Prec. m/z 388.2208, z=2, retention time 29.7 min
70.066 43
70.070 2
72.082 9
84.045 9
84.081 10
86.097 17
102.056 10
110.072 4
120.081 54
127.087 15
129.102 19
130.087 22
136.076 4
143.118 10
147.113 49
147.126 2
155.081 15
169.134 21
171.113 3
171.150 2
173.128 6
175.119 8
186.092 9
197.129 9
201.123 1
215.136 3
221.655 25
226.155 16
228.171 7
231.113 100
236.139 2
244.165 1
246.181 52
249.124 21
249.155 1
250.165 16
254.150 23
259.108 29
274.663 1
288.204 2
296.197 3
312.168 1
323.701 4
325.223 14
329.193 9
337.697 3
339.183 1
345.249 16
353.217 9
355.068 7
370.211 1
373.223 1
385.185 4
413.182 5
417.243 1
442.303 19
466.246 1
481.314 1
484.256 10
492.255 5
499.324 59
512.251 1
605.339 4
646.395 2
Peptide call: EFGPVVK (confidence 0.99)
PTMs: none; Precursor error: -0.7 ppm; Matched intensity: 69%; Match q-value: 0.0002; Protein's organism: Frankia alni; Observed mass: 774.427 Da; Residues the ladder does not order: none
Peaks accounted for:
147.113 → y1
246.181 → y2
345.249 → y3
442.303 → y4
221.655 → y4 2+
499.324 → y5
250.165 → y5 2+
646.395 → y6
323.701 → y6 2+
129.102 → y1-H2O
130.087 → y1-NH3
228.171 → y2-H2O
259.108 → b2-H2O
413.182 → b4-H2O
512.251 → b5-H2O
102.056 → a1
249.124 → a2
127.087 → internal GP-CO
155.081 → internal GP
169.134 → internal PV-CO
197.129 → internal PV
254.150 → internal GPV
296.197 → internal PVV
353.217 → internal GPVV
70.066 → imm(P)
72.082 → imm(V)
84.045 → imm(E-H2O)
84.081 → imm(K-NH3)
120.081 → imm(F)

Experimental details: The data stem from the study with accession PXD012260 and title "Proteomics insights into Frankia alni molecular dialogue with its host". The analysed material came from Frankia alni ACN14a. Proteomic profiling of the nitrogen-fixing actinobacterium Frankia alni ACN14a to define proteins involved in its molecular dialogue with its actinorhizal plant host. Experimental condition: strain: ACN14a. The peptides result from digestion with trypsin. Spectra from Q Exactive.